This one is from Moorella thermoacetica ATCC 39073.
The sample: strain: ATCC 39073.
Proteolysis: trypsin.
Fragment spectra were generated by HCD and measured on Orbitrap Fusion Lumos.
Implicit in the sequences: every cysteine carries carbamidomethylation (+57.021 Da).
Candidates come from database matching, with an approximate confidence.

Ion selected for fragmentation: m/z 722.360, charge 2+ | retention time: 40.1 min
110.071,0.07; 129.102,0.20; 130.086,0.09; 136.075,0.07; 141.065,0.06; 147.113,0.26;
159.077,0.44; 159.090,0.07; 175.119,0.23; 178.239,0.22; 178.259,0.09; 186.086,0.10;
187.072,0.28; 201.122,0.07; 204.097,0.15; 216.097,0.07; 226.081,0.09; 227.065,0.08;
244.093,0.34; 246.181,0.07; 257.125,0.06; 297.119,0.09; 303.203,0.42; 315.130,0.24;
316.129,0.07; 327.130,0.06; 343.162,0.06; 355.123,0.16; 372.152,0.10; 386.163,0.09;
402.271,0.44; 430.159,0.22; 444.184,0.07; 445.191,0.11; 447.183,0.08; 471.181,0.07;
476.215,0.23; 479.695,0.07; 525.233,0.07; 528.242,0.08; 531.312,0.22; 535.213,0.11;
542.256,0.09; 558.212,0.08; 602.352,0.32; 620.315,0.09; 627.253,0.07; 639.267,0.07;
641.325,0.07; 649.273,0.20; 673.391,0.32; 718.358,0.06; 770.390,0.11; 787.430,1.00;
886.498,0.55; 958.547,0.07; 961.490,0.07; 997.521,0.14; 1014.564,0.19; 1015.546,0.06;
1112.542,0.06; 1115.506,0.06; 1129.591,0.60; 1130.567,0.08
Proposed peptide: DAQDQVNAAEVGVK - confident, 99%
Modified residues: none | Formula: C59H98N18O24 | Calculated mass: 1442.7001 Da | Matched intensity: 67% | Backbone bonds with an ion: 12 of 13 | From protein: Secretion protein HlyD (Moth_2328, Q2RG24) | Protein positions: 145-158 | Measured neutral mass: 1442.705 Da
Ion assignments:
y1-18: 129.10
y1-17: 130.09
y1: 147.11
a2: 159.08
internal-NA: 186.09
b2: 187.07
internal-QD-28: 216.10
internal-QD: 244.09
y2: 246.18
internal-NAA: 257.13
b3-18: 297.12
y3: 303.20
b3: 315.13
internal-DQV: 343.16
internal-QDQ: 372.15
y4: 402.27
b4: 430.16
y5: 531.31
b5: 558.21
y6: 602.35
y12-18^2: 620.32
b6-18: 639.27
y7: 673.39
y8: 787.43
y9: 886.50
y10-17: 997.52
y10: 1014.56
y11: 1129.59